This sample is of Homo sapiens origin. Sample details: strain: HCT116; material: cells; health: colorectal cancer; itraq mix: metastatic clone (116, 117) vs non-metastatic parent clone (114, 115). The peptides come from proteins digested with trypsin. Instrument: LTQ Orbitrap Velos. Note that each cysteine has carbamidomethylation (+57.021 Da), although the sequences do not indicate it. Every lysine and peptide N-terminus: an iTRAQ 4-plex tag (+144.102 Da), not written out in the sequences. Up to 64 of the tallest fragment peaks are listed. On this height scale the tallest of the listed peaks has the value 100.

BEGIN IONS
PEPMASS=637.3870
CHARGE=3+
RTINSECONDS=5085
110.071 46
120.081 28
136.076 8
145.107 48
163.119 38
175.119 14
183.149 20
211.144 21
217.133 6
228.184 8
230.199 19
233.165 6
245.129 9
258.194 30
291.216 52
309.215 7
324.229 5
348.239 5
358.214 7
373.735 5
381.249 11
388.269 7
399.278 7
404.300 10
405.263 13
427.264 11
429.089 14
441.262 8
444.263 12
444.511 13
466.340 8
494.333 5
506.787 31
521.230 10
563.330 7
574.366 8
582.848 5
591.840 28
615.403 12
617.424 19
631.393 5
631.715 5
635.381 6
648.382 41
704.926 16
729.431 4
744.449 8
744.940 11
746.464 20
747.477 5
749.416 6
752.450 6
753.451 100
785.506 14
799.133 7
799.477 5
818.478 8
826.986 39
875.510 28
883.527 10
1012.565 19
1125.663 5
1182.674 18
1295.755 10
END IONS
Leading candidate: IFPLLGLHEEGLRK, very strong, 99%
Elemental formula: C84[13C]6H148N22[15N]2O21; Mass error: -0.1 ppm; Share of listed intensity explained: 72%; Cleavages seen: 11 of 13; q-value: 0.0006; From protein: Conserved oligomeric Golgi complex subunit 4 (COG4, Q9H9E3); Location: 221-234; Taxon: Homo sapiens; Precursor neutral mass: 1909.139 Da; Order taken from the database: G11-R13
Interpreted peaks: 291.216: y1; 617.424: y4; 309.215: y4++; 746.464: y5; 373.735: y5++; 875.510: y6; 1012.565: y7; 506.787: y7++; 563.330: y8++; 1182.674: y9; 591.840: y9++; 1295.755: y10; 648.382: y10++; 704.926: y11++; 753.451: y12++; 826.986: y13++; 258.194: b1; 405.263: b2; 615.403: b4; 785.506: b6; 582.848: b9++; 744.449: y12-H2O++; 744.940: y12-NH3++; 818.478: y13-NH3++; 230.199: a1; 631.715: precursor-NH3+++; 183.149: internal PL-CO; 211.144: internal PL; 217.133: internal FP-CO; 245.129: internal FP; 324.229: internal PLL; 358.214: internal FPL; 381.249: internal PLLG; 494.333: internal PLLGL; 631.393: internal PLLGLH; 110.071: imm H; 120.081: imm F